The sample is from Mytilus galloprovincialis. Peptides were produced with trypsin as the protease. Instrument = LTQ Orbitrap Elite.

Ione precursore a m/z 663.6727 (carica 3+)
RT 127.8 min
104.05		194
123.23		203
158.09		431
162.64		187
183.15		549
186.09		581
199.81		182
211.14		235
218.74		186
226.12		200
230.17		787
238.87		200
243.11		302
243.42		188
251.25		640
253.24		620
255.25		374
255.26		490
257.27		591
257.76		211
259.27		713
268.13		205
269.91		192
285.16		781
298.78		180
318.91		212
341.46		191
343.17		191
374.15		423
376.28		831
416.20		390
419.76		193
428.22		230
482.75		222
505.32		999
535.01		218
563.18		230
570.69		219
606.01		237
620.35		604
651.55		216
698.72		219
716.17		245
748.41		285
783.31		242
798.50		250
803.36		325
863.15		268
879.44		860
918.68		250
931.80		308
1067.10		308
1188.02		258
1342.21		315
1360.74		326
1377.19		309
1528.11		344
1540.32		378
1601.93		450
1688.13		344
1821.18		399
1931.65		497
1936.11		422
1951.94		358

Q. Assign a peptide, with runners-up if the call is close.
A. NAVMNQLEPIMQDEK[TMT6plex] [99%]

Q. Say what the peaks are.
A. y1 at 376.28; y2 at 505.32; y3 at 620.35; y4 at 748.41; y5 at 879.44; b2 at 186.09; b3 at 285.16; b4 at 416.20; b3-NH3 at 268.13; a2 at 158.09; int. MNQ at 374.15; imm M at 104.05; cleaved tag at 230.17

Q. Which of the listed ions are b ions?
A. b2, b3 and b4.

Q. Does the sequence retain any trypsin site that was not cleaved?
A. None were missed.